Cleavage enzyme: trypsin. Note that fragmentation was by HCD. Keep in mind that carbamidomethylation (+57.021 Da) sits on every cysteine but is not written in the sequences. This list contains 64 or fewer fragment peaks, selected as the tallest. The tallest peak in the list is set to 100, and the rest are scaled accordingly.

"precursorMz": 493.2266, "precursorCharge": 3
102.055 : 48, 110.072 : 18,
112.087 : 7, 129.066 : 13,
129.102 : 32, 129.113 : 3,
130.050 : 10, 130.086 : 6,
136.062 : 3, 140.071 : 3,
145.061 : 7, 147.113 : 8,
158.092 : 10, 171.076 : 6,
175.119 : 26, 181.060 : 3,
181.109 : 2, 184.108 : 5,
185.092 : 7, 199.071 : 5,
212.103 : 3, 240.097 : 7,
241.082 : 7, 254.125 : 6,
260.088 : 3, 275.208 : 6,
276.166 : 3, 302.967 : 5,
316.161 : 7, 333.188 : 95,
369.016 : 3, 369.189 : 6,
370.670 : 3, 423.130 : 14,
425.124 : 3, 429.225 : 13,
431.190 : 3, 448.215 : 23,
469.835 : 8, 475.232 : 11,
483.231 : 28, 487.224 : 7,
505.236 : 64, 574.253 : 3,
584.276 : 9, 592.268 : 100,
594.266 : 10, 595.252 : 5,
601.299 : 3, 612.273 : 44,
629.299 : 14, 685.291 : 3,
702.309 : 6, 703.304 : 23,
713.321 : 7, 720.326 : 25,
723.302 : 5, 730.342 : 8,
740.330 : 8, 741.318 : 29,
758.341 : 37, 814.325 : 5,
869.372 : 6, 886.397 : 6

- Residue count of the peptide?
  Number of residues: 13.

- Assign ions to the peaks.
  y1+ +R at 175.119, y2+ +T at 276.166, y3+ +G at 333.188, y4+ +D at 448.215, y5+ +G at 505.236, y6+ +S at 592.268, y7+ +Q at 720.326, b5+ at 629.299, b6+ +E at 758.341, b7+ +Q at 886.397, b8++ +S at 487.224, y1-NH3+ at 158.092, y3-NH3+ at 316.161, y4-NH3+ at 431.190, y6-H2O+ at 574.253, y7-H2O+ at 702.309, y7-NH3+ at 703.304, b2-H2O+ at 212.103, b3-NH3+ at 369.189, b4-NH3+ at 483.231, b5-NH3+ at 612.273, b6-H2O+ at 740.330, b6-NH3+ at 741.318, b6-H2O++ at 370.670, b7-NH3+ at 869.372, a6+ at 730.342, internal SG at 145.061, internal SGD at 260.088, imm. E at 102.055, imm. R-NH3 at 112.087, imm. R at 129.113

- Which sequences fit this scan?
  QTRNEEQSGDGTR - 99%

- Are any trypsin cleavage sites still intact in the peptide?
  Yes, 1: after R3.

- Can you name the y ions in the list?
  y1, y2, y3, y4, y5, y6 and y7.

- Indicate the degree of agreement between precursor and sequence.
  Taking 493.2257 as the calculated m/z, the error equals +1.8 ppm.

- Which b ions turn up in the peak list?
  b5, b6, b7 and b8.